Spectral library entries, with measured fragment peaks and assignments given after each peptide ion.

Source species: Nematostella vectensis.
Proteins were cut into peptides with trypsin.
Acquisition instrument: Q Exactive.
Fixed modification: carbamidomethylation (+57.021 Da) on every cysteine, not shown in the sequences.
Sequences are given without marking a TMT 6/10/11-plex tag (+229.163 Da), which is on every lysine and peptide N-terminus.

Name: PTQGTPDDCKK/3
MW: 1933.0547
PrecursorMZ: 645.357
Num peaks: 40
110.071 7
158.135 9
176.159 22
188.159 10
230.169 89 cleaved tag
376.274 16 y1
430.300 6
522.310 6
544.327 13
556.328 6 b3
557.367 7
572.832 5
587.427 5
604.339 8
613.351 8 b4
628.403 6
636.862 11
663.385 9
714.395 10 b5
851.460 7
888.469 35
893.561 45 y3
926.474 12 b7
1008.587 28 y4
1041.500 15 b8
1063.540 8
1131.638 5
1132.628 11
1220.669 29 y6
1348.676 5
1378.736 7 y8
1576.795 7
1607.844 6 y10
1619.799 12
1704.893 16
1732.902 9
1758.908 19
1776.928 100
1890.033 14
1916.046 11
ID confidence: very strong